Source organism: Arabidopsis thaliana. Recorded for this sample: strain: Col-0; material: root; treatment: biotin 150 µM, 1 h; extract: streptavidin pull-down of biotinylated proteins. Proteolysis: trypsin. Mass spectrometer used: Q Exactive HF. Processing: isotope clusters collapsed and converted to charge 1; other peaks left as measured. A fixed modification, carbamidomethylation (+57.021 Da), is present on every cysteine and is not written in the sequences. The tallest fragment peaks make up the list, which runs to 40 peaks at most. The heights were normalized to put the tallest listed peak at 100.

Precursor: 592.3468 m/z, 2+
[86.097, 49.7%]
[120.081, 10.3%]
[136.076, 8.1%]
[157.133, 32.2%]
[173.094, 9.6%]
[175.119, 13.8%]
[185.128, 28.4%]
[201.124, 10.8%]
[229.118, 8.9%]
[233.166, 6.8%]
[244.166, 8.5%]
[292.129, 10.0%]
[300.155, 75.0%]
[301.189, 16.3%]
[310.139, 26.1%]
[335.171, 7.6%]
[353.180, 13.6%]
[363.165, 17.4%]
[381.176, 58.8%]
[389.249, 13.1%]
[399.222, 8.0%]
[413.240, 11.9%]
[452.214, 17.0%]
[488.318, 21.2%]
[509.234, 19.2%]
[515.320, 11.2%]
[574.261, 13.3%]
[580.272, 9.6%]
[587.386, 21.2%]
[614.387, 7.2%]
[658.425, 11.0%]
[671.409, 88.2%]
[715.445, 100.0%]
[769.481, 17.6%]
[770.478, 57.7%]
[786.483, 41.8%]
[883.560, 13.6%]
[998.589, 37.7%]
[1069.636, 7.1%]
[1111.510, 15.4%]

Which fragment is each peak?
y1 +R	175.12
y3 +TL	389.25
y4 +V	488.32
y5 +V	587.39
y6 +A	658.43
y7 +G	715.45
y8 +A	786.48
b3-NH3	310.14
b4-NH3	381.18
b5-NH3	452.21
b6-NH3	509.23
b7-NH3	580.27
int. TA	173.09
int. VT	201.12
immonium L/I	86.10

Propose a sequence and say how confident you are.
QPTAAGAVVTLR
Match confidence: very likely
Alternatives: nothing close

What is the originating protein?
AT-hook motif nuclear-localized protein 21 (AHL21, O82166), residues 149 to 160 (other genes whose proteins hold it: 2).

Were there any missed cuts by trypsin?
None were missed.

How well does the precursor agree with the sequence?
The m/z calculates to 592.3433, so the error is +5.9 ppm.